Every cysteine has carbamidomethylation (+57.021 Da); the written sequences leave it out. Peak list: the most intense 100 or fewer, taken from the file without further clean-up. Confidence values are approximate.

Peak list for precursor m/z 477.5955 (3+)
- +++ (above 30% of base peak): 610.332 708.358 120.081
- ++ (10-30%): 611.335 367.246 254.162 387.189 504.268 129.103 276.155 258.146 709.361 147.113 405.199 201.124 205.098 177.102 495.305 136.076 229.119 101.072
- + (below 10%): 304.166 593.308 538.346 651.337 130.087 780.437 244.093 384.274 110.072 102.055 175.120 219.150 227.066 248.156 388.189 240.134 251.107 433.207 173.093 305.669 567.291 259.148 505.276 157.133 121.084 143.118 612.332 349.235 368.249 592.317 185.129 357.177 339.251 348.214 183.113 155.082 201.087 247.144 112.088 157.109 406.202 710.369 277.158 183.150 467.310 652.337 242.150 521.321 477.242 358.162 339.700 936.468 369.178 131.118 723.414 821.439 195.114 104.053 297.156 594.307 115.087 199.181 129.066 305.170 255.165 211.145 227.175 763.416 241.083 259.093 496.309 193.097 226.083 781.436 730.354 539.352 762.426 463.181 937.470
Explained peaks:
m/z 101.072: immonium Q
m/z 102.055: immonium E
m/z 112.088: immonium R-NH3
m/z 120.081: immonium F
m/z 121.084: immonium F 13C
m/z 129.103: y1-H2O
m/z 130.087: y1-NH3
m/z 147.113: y1
m/z 175.120: b3-H2O 2+
m/z 177.102: int(GF-CO)
m/z 183.150: int(PL-CO)
m/z 201.124: int(DI-CO)
m/z 205.098: int(GF)
m/z 211.145: int(PL)
m/z 219.150: int(FV-CO)
m/z 229.119: int(DI)
m/z 241.083: int(EE-H2O)
m/z 242.150: int(LQ)
m/z 244.093: int(QD)
m/z 247.144: int(FV)
m/z 248.156: b4 2+
m/z 254.162: b2
m/z 255.165: b2 13C
m/z 258.146: y2-H2O
m/z 259.093: int(EE)
m/z 259.148: y2-H2O 13C
m/z 276.155: y2
m/z 277.158: y2 13C
m/z 297.156: b5-NH3 2+
m/z 304.166: int(GFV)
m/z 305.170: int(GFV) 13C
m/z 305.669: b5 2+
m/z 339.251: a3
m/z 349.235: b3-H2O
m/z 357.177: int(LQD)
m/z 358.162: int(VEE)
m/z 367.246: b3
m/z 368.249: b3 13C
m/z 387.189: y3-H2O
m/z 388.189: y3-H2O 13C
m/z 405.199: y3
m/z 406.202: y3 13C
m/z 433.207: int(DIGF)
m/z 467.310: a4
m/z 495.305: b4
m/z 496.309: b4 13C
m/z 504.268: y4
m/z 505.276: y4 13C
m/z 592.317: b5-H2O
m/z 593.308: b5-NH3
m/z 594.307: b5-NH3 13C
m/z 610.332: b5
m/z 611.335: b5 13C
m/z 651.337: y5
m/z 652.337: y5 13C
m/z 708.358: y6
m/z 709.361: y6 13C
m/z 710.369: y6 13C2
m/z 723.414: b6
m/z 762.426: b7-H2O
m/z 763.416: b7-NH3
m/z 780.437: b7
m/z 781.436: b7 13C
m/z 821.439: y7
m/z 936.468: y8
m/z 937.470: y8 13C
First choice: RPLQDIGFVEEK
Reliability: 99%
Other possibilities: none found
PTMs: none
Precursor error: +5.7 ppm
Bonds covered: 10 of 11
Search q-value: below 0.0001
Precursor neutral mass: 1429.765 Da
Stretches of unproven order: R1-P2

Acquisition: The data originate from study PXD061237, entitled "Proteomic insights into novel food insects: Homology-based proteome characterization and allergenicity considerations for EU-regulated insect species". Six edible insect species were profiled by nanoflow LC-MS/MS to build homology-based protein databases and detect allergens. The design compares species rather than treatments. Digestion: trypsin. Which instrument? Q Exactive HF.